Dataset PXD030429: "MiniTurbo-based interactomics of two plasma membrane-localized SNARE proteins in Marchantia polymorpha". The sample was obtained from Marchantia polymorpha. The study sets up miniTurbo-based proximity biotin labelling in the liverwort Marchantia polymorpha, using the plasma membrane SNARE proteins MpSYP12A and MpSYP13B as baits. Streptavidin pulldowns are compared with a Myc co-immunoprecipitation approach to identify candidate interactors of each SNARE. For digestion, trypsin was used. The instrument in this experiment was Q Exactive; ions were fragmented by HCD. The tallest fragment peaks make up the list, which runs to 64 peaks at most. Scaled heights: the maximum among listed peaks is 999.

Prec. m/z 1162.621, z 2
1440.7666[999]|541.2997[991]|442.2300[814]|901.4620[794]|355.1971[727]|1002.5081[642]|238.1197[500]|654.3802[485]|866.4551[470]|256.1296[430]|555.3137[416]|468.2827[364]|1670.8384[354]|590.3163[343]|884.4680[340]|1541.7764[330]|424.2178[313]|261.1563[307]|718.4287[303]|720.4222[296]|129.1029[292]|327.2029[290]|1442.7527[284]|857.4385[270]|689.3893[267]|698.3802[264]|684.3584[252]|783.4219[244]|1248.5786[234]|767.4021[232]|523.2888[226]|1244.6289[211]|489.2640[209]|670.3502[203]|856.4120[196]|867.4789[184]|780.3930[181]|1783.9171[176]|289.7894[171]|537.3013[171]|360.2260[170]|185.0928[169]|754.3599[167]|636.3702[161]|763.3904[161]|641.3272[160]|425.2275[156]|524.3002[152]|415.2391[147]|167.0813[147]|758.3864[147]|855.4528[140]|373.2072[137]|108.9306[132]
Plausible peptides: {"VSPSAVIETPVEITPDVTEVNK": "99%"}
PTMs: none
Calculated monoisotopic mass: 2323.2159 Da
Matched intensity: 68%
Cleavages seen: 13 of 21
Fragment assignments:
1440.77: y13
541.30: b6
442.23: b5
901.46: y8
355.20: int. PSAV
1002.51: y9
238.12: int. PSA-H2O
654.38: b7
866.46: b9-H2O
256.13: int. PSA
468.28: int. PSAVI
1670.84: y15
590.32: y5
884.47: b9
1541.78: y14
424.22: b5-H2O
261.16: y2
129.10: y1-H2O
689.39: y6
783.42: b8
523.29: b6-H2O
1244.63: y11
489.26: y4
1783.92: y16
360.23: y3
185.09: int. SP
636.37: b7-H2O
167.08: int. SP-H2O